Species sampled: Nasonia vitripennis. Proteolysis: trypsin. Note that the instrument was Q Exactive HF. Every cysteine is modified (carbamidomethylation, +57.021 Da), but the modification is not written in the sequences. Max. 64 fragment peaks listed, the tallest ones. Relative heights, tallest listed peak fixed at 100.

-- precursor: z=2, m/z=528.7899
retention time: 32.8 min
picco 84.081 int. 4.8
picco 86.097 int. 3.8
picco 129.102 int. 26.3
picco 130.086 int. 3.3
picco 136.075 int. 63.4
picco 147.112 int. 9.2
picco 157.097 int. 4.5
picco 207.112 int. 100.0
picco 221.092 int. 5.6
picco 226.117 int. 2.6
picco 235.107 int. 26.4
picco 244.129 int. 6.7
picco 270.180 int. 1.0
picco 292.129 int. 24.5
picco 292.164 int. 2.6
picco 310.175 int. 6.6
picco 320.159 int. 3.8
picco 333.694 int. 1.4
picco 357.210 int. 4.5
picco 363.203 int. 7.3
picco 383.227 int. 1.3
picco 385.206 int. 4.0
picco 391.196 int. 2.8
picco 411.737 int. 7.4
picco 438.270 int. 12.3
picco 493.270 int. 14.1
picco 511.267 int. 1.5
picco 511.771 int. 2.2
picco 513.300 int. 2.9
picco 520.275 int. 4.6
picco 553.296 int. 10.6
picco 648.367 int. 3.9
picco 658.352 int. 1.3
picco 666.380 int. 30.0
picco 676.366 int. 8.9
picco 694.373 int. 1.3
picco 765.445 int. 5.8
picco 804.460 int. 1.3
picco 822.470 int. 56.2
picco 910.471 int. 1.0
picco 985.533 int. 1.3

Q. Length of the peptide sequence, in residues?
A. 9 amino acid residues.

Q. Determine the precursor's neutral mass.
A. Result 1055.565 Da; calc: (m/z − 1.00728) × 2.

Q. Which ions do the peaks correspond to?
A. 84.081 [imm K-NH3]; 86.097 [imm L/I]; 129.102 [y1-H2O+]; 130.086 [y1-NH3+]; 136.075 [imm Y]; 147.112 [y1+]; 157.097 [internal-GV]; 207.112 [a2+]; 221.092 [internal-YG]; 235.107 [b2+]; 244.129 [internal-DK]; 270.180 [internal-GVL]; 292.129 [b3+]; 292.164 [y2-H2O+]; 310.175 [y2+]; 320.159 [internal-YGV]; 333.694 [y5++]; 357.210 [internal-LDK]; 363.203 [a4+]; 383.227 [y6++]; 385.206 [internal-GVLD]; 391.196 [b4+]; 411.737 [y7++]; 438.270 [y3+]; 493.270 [y8++]; 520.275 [precursor-NH3++]; 553.296 [y4+]; 648.367 [y5-H2O+]; 666.380 [y5+]; 765.445 [y6+]; 804.460 [y7-H2O+]; 822.470 [y7+]; 910.471 [b8+]; 985.533 [y8+]

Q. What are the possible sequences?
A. AYGVLDKYK
Assignment confidence: 99%
Alternatives: n/a

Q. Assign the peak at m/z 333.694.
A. The peak at m/z 333.694 is assigned to y5++, which represents the last 5 residues (LDKYK), charge 2+.

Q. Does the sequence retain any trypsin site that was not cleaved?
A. 1 left uncut: after K7.

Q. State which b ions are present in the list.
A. b2, b3, b4 and b8.

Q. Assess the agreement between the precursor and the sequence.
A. The calculated m/z equals 528.7898; accordingly, the error equals +0.1 ppm.